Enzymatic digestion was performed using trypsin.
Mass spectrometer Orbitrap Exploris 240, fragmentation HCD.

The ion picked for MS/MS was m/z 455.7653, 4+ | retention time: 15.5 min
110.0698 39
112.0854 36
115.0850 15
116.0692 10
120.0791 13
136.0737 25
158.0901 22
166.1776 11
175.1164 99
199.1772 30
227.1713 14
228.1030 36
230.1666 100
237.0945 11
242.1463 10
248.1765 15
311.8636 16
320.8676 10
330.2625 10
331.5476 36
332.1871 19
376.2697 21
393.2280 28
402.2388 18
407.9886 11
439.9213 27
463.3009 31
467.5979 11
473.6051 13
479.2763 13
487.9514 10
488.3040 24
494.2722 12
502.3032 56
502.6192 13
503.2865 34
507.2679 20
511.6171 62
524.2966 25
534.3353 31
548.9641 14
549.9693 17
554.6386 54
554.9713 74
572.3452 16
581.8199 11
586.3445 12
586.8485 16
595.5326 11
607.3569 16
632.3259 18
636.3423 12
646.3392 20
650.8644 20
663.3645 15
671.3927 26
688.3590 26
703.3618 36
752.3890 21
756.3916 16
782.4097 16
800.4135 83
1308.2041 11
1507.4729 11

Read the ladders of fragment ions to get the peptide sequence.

The precursor is at m/z 455.7653, its charge is 4+, and its neutral mass is 1819.032 Da.

From a start of water plus a proton (19.018), the y ions read from the C-terminal end:
y1 175.1164: +156.0986 = R
y3 402.2388: +227.1224 = a gap (could be A + R, or L/I + N, or Q + V, in either order)
y4 503.2865: +101.0477 = T
y5 632.3259: +129.0394 = E
y6 703.3618: +71.0359 = A
y7 800.4135: +97.0517 = P
Remainder from the last y ion to MH+: 1019.63 = residues not identified by this step

b-ion series, N-terminus onward, starting at 1.007 (a proton):
b1 393.2280: +392.2207 = Y with the terminal +229.16
b2 507.2679: +114.0399 = N
b3 663.3645: +156.0966 = R

b 663.3645 plus y 800.4135 differs from the neutral mass plus two protons by 357.27 = K(+229.16)

Together the steps give (+229.16)-YNRK(+229.16)PAET{227.1224}R, with each open stretch written as its mass.

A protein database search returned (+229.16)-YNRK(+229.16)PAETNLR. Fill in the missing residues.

227.1224: NL, 227.127 by calculation
Whole peptide: calculated 1819.047 Da, measured 1819.032.

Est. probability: 99%
Identified fragments: y1+ = 175.1164; y3+ = 402.2388; y4+ = 503.2865; y5+ = 632.3259; y6+ = 703.3618; y7+ = 800.4135; b1+ = 393.2280; b2+ = 507.2679; b3+ = 663.3645; b3++ = 332.1871; b7+++ = 439.9213; b8+++ = 473.6051; b9+++ = 511.6171; y1-NH3+ = 158.0901; y7-H2O+ = 782.4097; b3-NH3+ = 646.3392; b4-NH3++ = 502.3032; b6-NH3++ = 586.3445; b7-NH3++ = 650.8644; a2+ = 479.2763; immonium R-NH3 = 112.0854; immonium Y = 136.0737; intact tag = 230.1666; b6-NH3++ iso1 = 586.8485